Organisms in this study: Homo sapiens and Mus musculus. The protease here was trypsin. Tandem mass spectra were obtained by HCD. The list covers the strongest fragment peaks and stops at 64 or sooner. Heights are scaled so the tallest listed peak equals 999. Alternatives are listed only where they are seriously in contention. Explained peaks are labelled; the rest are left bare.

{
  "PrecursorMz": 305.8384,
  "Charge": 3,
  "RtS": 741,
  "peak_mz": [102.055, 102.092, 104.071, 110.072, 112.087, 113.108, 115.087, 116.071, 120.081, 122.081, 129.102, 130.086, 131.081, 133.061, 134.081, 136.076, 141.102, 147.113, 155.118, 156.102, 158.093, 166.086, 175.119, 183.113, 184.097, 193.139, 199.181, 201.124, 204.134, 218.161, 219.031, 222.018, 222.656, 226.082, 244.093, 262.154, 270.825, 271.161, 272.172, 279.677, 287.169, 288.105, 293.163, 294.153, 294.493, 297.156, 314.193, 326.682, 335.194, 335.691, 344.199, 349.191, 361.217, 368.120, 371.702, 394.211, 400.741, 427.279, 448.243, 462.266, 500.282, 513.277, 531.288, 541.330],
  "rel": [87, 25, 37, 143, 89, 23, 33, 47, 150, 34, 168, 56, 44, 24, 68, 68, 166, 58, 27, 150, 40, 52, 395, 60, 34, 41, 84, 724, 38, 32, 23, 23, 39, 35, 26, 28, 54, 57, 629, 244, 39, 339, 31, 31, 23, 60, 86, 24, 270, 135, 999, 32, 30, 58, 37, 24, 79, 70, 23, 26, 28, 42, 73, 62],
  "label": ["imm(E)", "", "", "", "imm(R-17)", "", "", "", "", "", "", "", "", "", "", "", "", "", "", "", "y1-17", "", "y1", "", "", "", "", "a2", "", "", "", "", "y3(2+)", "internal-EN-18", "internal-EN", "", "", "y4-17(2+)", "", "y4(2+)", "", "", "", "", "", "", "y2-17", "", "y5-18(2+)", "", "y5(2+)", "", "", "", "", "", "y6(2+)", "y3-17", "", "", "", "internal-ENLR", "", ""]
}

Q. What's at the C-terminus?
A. R = arginine.

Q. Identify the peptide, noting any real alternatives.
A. {"DIENLRR": "very high, 99%"}

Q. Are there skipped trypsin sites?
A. 1 missed, following R6.

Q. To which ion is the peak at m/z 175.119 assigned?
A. The peak at m/z 175.119 is assigned to y1, which represents the last residue (R), charge 1+.

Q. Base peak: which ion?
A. That's y5(2+) at m/z 344.199, in other words the last 5 residues (ENLRR), charge 2+.

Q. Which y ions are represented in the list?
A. y1, y3, y4, y5 and y6.